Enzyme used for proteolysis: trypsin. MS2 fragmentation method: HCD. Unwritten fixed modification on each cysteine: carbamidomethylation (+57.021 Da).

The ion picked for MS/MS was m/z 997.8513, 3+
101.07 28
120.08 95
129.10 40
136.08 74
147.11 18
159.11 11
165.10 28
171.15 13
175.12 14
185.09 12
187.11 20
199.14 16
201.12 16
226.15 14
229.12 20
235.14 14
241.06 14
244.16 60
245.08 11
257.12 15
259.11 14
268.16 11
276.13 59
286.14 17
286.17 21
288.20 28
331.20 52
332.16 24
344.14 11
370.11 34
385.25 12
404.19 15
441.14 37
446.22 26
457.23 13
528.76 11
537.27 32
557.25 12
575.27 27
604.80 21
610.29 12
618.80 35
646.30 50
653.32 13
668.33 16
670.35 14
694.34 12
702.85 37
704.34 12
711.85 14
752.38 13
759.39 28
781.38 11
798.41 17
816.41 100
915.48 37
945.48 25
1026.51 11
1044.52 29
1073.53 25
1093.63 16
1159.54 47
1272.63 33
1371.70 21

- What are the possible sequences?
  FQQGKDLQQYVSVVVLDEVGLAEDSPK (confidence 99%)

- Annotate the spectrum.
  101.07 [imm(Q)] | 120.08 [imm(F)] | 129.10 [y1-H2O] | 136.08 [imm(Y)] | 147.11 [y1] | 159.11 [int(VS-CO)] | 171.15 [int(VV-CO)] | 185.09 [int(SP)] | 187.11 [int(VS)] | 199.14 [int(VV)] | 201.12 [int(DL-CO)] | 226.15 [y2-H2O] | 229.12 [int(DL)] | 244.16 [y2] | 245.08 [int(DE)] | 257.12 [int(QQ)] | 259.11 [b2-NH3] | 268.16 [int(VSV-H2O)] | 276.13 [b2] | 286.14 [int(EVG)] | 286.17 [int(VSV)] | 331.20 [y3] | 344.14 [int(DEV)] | 385.25 [int(VSVV)] | 404.19 [b3] | 446.22 [y4] | 457.23 [int(VLDE)] | 528.76 [b9-NH3++] | 537.27 [b9++] | 557.25 [y5-H2O] | 575.27 [y5] | 610.29 [b10-NH3++] | 618.80 [b10++] | 646.30 [y6] | 668.33 [b11++] | 702.85 [b12-H2O++] | 704.34 [b6] | 711.85 [b12++] | 752.38 [b13-H2O++] | 759.39 [y7] | 816.41 [y8] | 915.48 [y9] | 945.48 [b8] | 1026.51 [y10-H2O] | 1044.52 [y10] | 1073.53 [b9] | 1159.54 [y11] | 1272.63 [y12] | 1371.70 [y13]

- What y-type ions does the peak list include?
  y1, y2, y3, y4, y5, y6, y7, y8, y9, y10, y11, y12 and y13.

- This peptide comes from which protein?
  E3 ubiquitin-protein ligase RNF213 (RNF213, Q63HN8), residues 2828 to 2854.